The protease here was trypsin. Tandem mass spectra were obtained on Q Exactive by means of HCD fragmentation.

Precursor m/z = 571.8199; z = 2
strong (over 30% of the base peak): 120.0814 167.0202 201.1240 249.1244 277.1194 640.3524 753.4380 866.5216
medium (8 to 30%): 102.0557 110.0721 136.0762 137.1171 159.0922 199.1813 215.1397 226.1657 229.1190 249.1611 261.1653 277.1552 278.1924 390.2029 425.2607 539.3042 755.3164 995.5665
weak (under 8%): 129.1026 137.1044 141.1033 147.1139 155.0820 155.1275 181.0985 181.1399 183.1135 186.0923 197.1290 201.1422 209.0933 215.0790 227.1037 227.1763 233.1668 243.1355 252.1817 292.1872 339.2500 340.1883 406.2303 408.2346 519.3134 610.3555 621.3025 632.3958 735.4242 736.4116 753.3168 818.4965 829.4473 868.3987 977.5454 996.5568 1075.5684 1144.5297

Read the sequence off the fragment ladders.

Neutral mass 1141.625 Da (precursor m/z 571.8199, 2+).

y ladder, starting at 19.018 for water plus a proton, read from the C-terminus:
y1 181.1399: +162.1221 = R(+6.02)
y2 278.1924: +97.0525 = P
y3 425.2607: +147.0683 = F
y4 539.3042: +114.0435 = N
y5 640.3524: +101.0482 = T
y6 753.4380: +113.0856 = L/I
y7 866.5216: +113.0836 = L/I
y8 995.5665: +129.0449 = E
The whole peptide (MH+) lies 147.07 above the last y ion, matching F

The b ions, taken from the N-terminus, build up from a proton (1.007):
b2 277.1194: +276.1121 = a mass that would fit E + F
b3 390.2029: +113.0835 = L/I

Peptide match FELLTNFPR(+6); calc. mass 1141.623 Da. The steps do not tell L from I, so the letters chosen there are not shown by the ladders.

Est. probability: 0.99
Assignments: immonium E (102.0557); immonium F (120.0814); y1 (181.1399); internal LT-H2O (197.1290); internal LL-CO (199.1813); internal LT (215.1397); internal LL (227.1763); internal EL (243.1355); a2 (249.1244); y2-NH3 (261.1653); b2 (277.1194); y2 (278.1924); b3 (390.2029); y3-NH3 (408.2346); y3 (425.2607); y4 (539.3042); y5 (640.3524); y6-H2O (735.4242); y6-NH3 (736.4116); y6 (753.4380); y7 (866.5216); y8-H2O (977.5454); y8 (995.5665)